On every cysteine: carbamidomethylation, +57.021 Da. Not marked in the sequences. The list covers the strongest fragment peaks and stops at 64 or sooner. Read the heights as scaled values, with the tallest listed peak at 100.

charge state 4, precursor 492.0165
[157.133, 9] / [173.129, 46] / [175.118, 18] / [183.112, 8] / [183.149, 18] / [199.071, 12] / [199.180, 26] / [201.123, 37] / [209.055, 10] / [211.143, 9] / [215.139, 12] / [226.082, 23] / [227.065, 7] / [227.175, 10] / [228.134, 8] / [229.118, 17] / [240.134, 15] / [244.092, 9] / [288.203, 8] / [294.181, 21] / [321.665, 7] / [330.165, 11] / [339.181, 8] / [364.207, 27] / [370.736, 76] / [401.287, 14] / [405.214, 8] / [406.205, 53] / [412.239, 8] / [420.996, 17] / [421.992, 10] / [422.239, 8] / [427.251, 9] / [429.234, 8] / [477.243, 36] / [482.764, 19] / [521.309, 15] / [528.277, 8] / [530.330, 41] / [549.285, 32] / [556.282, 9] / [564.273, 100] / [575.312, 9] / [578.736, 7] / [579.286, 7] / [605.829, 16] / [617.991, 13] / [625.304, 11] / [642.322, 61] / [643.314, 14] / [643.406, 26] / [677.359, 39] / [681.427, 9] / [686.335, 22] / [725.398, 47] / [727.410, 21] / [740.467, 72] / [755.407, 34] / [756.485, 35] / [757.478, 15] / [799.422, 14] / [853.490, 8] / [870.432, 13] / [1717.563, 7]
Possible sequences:
1. LERENLIDEKGFVQFK (99%)
Modifications: none; Monoisotopic mass: 1964.0367 Da; From protein: Phosphoenolpyruvate synthase (ppsA, O67899); Position in protein: 552-567; Organism: Aquifex aeolicus; Observed mass: 1964.037 Da
Matched peaks:
m/z 642.322: b5
m/z 725.398: y6
m/z 755.407: b6
m/z 549.285: y9++
m/z 727.410: a6
m/z 294.181: y2
m/z 482.764: y8-H2O++
m/z 605.829: y10++
m/z 521.309: y4
m/z 617.991: y15+++
m/z 215.139: a2
m/z 427.251: y7++
m/z 405.214: y3-NH3
m/z 422.239: y3
m/z 528.277: b4
m/z 853.490: y7
m/z 321.665: b5++
Another precursor seems to contribute: TVEVAEGILSAGSSR, 3+, precursor 492.60. Ions: y1 175.118, b2 201.123, b3 330.165, y4 406.205, b4 429.234, y5 477.243, y6 564.273, y7 677.359, b7 686.335, b8 799.422

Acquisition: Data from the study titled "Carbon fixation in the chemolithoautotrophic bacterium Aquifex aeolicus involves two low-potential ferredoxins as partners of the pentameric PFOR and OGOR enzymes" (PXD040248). The sample comes from Aquifex aeolicus. Recorded for this sample: strain: VF5; material: cells; medium: SME mineral medium with H2/CO2 and thiosulfate; time: late exponential phase; extract: soluble fraction. Proteolysis: trypsin. The peptide ions were fragmented by HCD; the mass spectrometer was Q Exactive.